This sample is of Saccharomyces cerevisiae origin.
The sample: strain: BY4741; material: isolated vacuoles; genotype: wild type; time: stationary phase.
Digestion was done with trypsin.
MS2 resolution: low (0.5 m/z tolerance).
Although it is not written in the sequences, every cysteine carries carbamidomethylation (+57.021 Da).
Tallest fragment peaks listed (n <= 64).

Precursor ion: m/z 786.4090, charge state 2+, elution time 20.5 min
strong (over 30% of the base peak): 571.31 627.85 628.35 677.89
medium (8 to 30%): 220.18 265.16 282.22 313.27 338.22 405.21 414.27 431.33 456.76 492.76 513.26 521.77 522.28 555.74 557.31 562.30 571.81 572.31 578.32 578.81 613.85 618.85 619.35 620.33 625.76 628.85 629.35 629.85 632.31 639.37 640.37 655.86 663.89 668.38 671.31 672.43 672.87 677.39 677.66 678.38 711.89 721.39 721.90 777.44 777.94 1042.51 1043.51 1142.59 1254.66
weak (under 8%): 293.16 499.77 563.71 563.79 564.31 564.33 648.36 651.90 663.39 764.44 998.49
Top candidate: unknown
Measured neutral mass: 1570.803 Da